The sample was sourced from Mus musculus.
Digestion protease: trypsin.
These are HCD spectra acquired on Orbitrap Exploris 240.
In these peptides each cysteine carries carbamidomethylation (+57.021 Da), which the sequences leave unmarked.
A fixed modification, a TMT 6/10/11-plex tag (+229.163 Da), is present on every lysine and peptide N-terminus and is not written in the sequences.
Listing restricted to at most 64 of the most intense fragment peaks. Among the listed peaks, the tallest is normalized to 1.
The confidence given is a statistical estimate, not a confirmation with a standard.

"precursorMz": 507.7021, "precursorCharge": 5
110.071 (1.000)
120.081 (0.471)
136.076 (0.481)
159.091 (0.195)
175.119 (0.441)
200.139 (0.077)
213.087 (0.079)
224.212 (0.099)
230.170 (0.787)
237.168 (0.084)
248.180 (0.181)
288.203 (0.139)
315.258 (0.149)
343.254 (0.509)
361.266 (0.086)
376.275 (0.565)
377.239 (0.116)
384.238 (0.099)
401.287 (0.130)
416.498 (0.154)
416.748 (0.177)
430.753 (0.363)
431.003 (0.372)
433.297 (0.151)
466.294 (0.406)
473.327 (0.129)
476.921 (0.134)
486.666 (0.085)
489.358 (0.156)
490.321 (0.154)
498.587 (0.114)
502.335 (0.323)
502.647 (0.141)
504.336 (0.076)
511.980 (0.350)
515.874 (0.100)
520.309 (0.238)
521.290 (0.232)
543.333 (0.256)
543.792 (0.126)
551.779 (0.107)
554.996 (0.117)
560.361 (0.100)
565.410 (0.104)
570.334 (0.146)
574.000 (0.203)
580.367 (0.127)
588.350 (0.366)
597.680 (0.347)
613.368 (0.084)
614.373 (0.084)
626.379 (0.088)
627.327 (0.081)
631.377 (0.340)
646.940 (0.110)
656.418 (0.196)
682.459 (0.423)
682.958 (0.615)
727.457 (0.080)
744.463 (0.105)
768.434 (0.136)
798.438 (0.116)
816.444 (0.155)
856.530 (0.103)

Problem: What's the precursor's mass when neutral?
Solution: It is 2533.474 Da, since (m/z − 1.00728) × 5 gives that value.

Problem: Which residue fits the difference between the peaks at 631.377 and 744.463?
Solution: Subtraction gives 113.086, which matches the residue mass of leucine or isoleucine (L/I) (113.084).

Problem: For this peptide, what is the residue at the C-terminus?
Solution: R = arginine.

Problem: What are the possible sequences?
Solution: SALGRPLDKHEGALETLLR (prob. 99%)

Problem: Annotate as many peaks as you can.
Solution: 175.119 -> y1, 288.203 -> y2, 401.287 -> y3, 502.335 -> y4, 631.377 -> y5, 744.463 -> y6, 520.309 -> b8^2, 466.294 -> b9^3, 511.980 -> b10^3, 554.996 -> b11^3, 574.000 -> b12^3, 597.680 -> b13^3, 613.368 -> y5-H2O, 473.327 -> a3, 110.071 -> imm(H), 230.170 -> tag ion

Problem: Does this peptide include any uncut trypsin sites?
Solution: n = 1; after K9.

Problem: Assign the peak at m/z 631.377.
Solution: That's y5 at m/z 631.377, in other words the last 5 residues (ETLLR), charge 1+.